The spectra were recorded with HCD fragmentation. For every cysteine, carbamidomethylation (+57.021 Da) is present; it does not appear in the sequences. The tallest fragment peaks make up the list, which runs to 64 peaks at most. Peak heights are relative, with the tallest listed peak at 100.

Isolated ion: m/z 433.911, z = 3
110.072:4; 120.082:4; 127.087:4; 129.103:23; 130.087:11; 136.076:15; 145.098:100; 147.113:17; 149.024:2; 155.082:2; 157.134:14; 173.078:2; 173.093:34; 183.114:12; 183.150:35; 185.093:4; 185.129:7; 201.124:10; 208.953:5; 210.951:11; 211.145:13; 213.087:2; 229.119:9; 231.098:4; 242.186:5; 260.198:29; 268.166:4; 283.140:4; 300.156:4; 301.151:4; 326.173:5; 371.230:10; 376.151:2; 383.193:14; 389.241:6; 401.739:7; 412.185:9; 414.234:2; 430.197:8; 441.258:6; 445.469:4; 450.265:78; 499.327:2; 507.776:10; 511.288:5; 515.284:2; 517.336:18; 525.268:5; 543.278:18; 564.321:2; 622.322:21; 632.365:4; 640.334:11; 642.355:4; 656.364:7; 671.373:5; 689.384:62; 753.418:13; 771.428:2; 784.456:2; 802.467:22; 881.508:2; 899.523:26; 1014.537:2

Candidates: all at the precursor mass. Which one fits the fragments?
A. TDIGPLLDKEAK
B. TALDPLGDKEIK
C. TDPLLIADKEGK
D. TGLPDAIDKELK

B fits best. How many b and y ions match? 1 for A, 13 for B, 1 for C and 5 for D.

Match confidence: 99%
Peak labels: 129.103 [y1-H2O], 130.087 [y1-NH3], 145.098 [a2], 147.113 [y1], 155.082 [b2-H2O], 157.134 [int(AL-CO)], 173.093 [b2], 183.150 [int(PL-CO)], 185.093 [int(DP-CO)], 185.129 [int(AL)], 201.124 [int(LD-CO)], 211.145 [int(PL)], 213.087 [int(DP)], 229.119 [int(LD)], 242.186 [y2-H2O], 260.198 [y2], 268.166 [b3-H2O], 300.156 [int(ALD)], 301.151 [int(GDK)], 326.173 [int(LDP)], 371.230 [y3-H2O], 383.193 [b4-H2O], 389.241 [y3], 401.739 [y7^2], 414.234 [int(LGDK)], 430.197 [int(GDKE)], 441.258 [y8-H2O^2], 450.265 [y8^2], 499.327 [y4-H2O], 507.776 [y9^2], 511.288 [int(PLGDK)], 517.336 [y4], 564.321 [y10^2], 632.365 [y5], 640.334 [int(PLGDKE)], 671.373 [y6-H2O], 689.384 [y6], 784.456 [y7-H2O], 802.467 [y7], 881.508 [y8-H2O], 899.523 [y8]